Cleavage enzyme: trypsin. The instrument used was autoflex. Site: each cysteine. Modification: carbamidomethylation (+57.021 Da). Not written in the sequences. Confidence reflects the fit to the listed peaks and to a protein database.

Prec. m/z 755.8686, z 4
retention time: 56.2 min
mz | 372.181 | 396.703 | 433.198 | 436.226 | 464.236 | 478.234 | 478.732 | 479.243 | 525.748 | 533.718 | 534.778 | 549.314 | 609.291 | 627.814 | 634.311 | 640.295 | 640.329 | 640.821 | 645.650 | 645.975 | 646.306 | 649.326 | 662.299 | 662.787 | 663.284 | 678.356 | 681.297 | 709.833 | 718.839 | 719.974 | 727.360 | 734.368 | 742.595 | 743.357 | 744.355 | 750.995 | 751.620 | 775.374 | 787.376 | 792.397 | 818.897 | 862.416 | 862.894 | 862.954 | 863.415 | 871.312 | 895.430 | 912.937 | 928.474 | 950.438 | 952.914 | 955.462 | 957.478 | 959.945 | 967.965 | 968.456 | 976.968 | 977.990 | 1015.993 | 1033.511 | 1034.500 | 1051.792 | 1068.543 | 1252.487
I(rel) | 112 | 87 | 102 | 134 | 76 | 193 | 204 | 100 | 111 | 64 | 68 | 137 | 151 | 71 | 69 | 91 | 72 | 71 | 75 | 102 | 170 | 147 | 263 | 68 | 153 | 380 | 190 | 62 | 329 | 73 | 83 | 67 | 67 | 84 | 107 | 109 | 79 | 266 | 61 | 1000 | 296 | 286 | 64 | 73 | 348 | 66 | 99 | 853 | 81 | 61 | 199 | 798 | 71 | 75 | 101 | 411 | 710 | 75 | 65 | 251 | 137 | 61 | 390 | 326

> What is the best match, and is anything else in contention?
HLGQIENYLQTSSLLASDHHLTEEER
Est. probability: 0.99
Other possibilities: nothing close

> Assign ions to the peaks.
433.198: y(3); 663.284: y(5); 525.748: y(8)²⁺; 662.299: y(11)²⁺; 718.839: y(12)²⁺; 775.374: y(13)²⁺; 818.897: y(14)²⁺; 862.416: y(15)²⁺; 912.937: y(16)²⁺; 976.968: y(17)²⁺; 1033.511: y(18)²⁺; 436.226: b(4); 549.314: b(5); 678.356: b(6); 792.397: b(7); 396.703: b(7)²⁺; 955.462: b(8); 478.234: b(8)²⁺; 1068.543: b(9); 534.778: b(9)²⁺; 649.326: b(11)²⁺; 928.474: b(17)²⁺; 863.415: b(23)³⁺; 895.430: y(7)-H2O; 709.833: y(12)-H2O²⁺; 967.965: y(17)-H2O²⁺; 968.456: y(17)-NH3²⁺; 640.329: b(11)-H2O²⁺; 640.821: b(11)-NH3²⁺; 727.360: b(13)-H2O²⁺; 751.620: parent-NH3⁴⁺; 478.732: b(8)²⁺ M+1